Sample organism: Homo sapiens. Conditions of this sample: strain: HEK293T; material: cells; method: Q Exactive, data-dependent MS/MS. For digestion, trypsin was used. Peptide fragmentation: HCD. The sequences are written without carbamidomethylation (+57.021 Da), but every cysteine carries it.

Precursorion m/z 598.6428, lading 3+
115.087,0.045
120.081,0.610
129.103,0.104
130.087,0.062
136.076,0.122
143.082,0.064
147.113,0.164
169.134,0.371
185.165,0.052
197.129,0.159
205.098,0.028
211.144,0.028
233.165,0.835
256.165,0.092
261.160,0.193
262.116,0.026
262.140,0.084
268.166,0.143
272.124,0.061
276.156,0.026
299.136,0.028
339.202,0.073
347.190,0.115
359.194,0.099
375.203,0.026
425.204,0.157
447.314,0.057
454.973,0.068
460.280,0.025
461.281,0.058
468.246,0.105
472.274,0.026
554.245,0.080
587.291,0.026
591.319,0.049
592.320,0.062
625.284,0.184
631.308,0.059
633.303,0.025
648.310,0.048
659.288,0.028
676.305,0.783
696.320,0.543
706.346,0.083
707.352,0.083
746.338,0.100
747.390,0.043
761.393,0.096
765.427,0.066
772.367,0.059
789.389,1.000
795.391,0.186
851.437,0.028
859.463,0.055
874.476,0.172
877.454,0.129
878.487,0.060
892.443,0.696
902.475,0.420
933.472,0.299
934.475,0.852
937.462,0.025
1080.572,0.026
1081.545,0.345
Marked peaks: 147.113 is y1 +K, 262.140 is y2 +D, 425.204 is y3 +Y, 554.245 is y4 +E, 625.284 is y5 +A, 696.320 is y6 +A, 795.391 is y7 +V, 892.443 is y8 +P, 262.116 is b2 +[Carbamyl]-FA, 676.305 is b5 +REE, 789.389 is b6 +I, 902.475 is b7 +I, 129.103 is y1-18, 130.087 is y1-17, 772.367 is b6-17, 648.310 is a5, 761.393 is a6, 874.476 is a7, 115.087 is internal AA-28, 143.082 is internal AA, 169.134 is internal PV-28, 197.129 is internal PV, 211.144 is internal IP, 268.166 is internal PVA, 272.124 is internal AAE, 339.202 is internal PVAA, 468.246 is internal PVAAE, 631.308 is internal PVAAEY, 120.081 is Imm-F, 136.076 is Imm-Y
Top hit: [Carbamyl]-FAREEIIPVAAEYDK
Est. probability: 99%
Calculated monoisotopic mass: 1792.8996 Da
Mass error: +3.9 ppm
Share of listed intensity explained: 62%
Residues whose order the peaks leave open: F1-A2, R3-E5